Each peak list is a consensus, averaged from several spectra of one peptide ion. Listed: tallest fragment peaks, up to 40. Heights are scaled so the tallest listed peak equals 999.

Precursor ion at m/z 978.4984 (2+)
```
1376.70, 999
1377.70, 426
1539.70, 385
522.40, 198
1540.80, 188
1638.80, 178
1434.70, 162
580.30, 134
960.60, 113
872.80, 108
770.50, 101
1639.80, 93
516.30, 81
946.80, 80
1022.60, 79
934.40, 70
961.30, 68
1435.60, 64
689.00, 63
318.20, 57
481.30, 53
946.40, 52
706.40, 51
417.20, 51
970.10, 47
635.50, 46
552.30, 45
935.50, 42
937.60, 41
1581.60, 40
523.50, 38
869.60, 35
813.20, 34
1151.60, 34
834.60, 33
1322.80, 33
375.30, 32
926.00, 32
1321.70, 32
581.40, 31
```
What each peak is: 375.30 y3 +LSR, 522.40 y4 +F, 635.50 y5 +I, 706.40 y6 +A, 834.60 y7 +Q, 1022.60 y9 +ST, 1151.60 y10 +E, 1376.70 y12 +PQ, 689.00 y12^2, 1539.70 y13 +Y, 770.50 y13^2, 1638.80 y14 +V, 869.60 y15^2 +V, 318.20 b3 +M(ox)AV, 417.20 b4 +V, 580.30 b5 +Y, 934.40 b8 +PQE, 1321.70 b12, 1434.70 b13 +I, 1581.60 b14 +F, 552.30 a5, 523.50 y4 M+1, 581.40 b5 M+1, 1322.80 b12 M+1, 1377.70 y12 M+1, 1435.60 b13 M+1, 1540.80 y13 M+1, 1639.80 y14 M+1
Matches:
1. M(ox)AVVYPQESTQAIFLSR (confidence 99%)
Modifications: oxidation on M1; Theoretical neutral mass: 1954.9822 Da; Cleavages seen: 11 of 16; Protein's organism: Schizosaccharomyces pombe

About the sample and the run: The material is from Schizosaccharomyces pombe. The data were collected using CID fragmentation. Fragments were measured at unit resolution, so match them within 0.5 m/z.